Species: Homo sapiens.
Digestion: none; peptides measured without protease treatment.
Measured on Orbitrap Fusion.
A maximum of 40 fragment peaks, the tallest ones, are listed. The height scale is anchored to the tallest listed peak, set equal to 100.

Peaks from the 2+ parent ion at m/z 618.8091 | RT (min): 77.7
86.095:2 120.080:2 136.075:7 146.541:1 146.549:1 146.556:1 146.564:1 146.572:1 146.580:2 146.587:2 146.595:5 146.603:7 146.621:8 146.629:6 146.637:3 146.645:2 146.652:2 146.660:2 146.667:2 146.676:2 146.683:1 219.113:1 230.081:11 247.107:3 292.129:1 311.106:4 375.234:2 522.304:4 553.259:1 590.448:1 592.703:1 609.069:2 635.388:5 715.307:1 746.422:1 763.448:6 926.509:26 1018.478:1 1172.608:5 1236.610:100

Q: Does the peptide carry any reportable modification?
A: Yes. What should be reported: oxidation on M2.

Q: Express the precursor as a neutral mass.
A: 1235.604 Da, the result of (m/z minus 1.00728) times 2.

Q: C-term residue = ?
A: L/I = leucine or isoleucine.

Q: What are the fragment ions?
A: 375.234 is y3 +RSL; 522.304 is y4 +F; 635.388 is y5 +L; 763.448 is y6 +Q; 926.509 is y7 +Y; 311.106 is b2 +YM[Oxidation]; 715.307 is b5 +YQL; 1018.478 is b7 +FR; 553.259 is b8 2+ +S; 746.422 is y6-NH3; 247.107 is b2-CH4SO; 1236.610 is parent; 86.095 is immonium L/I; 120.080 is immonium F; 136.075 is immonium Y

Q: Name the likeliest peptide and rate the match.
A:
1. YM[Oxidation]YQLFRSL - 0.99

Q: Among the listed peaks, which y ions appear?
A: y3, y4, y5, y6 and y7.

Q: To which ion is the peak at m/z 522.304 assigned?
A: The signal at m/z 522.304 is annotated y4: the last 4 residues (FRSL), charge 1+.

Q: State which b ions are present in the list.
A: b2, b5, b7 and b8.